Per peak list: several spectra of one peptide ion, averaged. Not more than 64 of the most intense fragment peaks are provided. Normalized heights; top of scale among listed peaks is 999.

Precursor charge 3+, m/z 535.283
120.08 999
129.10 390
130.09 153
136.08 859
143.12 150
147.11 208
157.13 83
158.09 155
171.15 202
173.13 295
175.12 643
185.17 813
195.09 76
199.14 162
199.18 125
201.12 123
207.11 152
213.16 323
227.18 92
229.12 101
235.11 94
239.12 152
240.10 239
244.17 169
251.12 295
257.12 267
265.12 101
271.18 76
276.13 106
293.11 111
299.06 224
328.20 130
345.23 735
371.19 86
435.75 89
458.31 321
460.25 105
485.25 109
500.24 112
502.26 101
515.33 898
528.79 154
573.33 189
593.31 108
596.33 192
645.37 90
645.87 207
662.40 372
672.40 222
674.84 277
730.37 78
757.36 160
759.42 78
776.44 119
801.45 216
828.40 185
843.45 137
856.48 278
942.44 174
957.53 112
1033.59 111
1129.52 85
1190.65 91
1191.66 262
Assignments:
- y1 +R, 175.12
- y3 +GL, 345.23
- y4 +I, 458.31
- y5 +G, 515.33
- y6 +F, 662.40
- y7 +N, 776.44
- b2 +YA, 235.11
- b4 +IH, 485.25
- b7 +GTN, 757.36
- b8 +A, 828.40
- b9 +N, 942.44
- y1-NH3, 158.09
- y2-NH3, 271.18
- y3-NH3, 328.20
- y6-NH3, 645.37
- y7-NH3, 759.42
- b11-NH3, 1129.52
- a2, 207.11
- int. HG, 195.09
- F immonium, 120.08
- Y immonium, 136.08
Best candidate: YAIHGTNANFGIGLR - 0.99
Modifications: none
Elemental formula: C72H110N22O20
Residues whose order the peaks leave open: Y1-A2, I3-H4, G5-N7, G13-L14

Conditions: Sample: Escherichia coli. Fragmentation used: HCD.